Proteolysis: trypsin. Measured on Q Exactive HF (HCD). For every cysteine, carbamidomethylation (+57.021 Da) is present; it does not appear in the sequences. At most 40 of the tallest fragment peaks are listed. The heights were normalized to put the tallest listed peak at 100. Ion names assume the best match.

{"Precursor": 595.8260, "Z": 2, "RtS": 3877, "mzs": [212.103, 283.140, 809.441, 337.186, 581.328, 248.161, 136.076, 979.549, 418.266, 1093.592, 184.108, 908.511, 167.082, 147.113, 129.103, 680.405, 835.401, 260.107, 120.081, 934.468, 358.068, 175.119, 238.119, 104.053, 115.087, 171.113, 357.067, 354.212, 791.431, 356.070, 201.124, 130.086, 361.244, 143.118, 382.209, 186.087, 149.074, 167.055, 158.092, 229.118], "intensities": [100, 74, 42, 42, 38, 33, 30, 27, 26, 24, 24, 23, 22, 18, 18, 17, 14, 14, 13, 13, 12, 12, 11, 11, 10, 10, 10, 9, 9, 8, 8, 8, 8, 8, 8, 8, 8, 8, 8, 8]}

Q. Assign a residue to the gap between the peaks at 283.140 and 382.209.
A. Here the gap is 99.069, a match for valine (V) with its residue mass of 99.068.

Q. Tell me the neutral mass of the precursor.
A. 1189.637 Da, calculated as (m/z − 1.00728) × 2.

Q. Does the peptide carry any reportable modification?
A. No, there is none to report.

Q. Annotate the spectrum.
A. y1-H2O at 129.103 | y1-NH3 at 130.086 | Imm-Y at 136.076 | int(AV-CO) at 143.118 | y1 at 147.113 | int(NA-CO) at 158.092 | int(AV) at 171.113 | a2 at 184.108 | int(NA) at 186.087 | int(VE-CO) at 201.124 | b2 at 212.103 | int(VE) at 229.118 | y2 at 248.161 | b3 at 283.140 | a4 at 354.212 | y3 at 361.244 | b4 at 382.209 | y4 at 418.266 | y5 at 581.328 | y7-H2O at 791.431 | y7 at 809.441 | y8 at 908.511 | y9 at 979.549 | y10 at 1093.592

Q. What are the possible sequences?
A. PNAVEVYGLTK
Reliability: 99%

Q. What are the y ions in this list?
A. y1, y2, y3, y4, y5, y7, y8, y9 and y10.

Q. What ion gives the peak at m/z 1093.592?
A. The identity of the m/z 1093.592 peak is y10: the last 10 residues (NAVEVYGLTK), charge 1+.

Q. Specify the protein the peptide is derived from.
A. ABC transporter domain-containing protein (CHLRE_14g613950v5, A0A2K3CXF3), residues 578 to 588.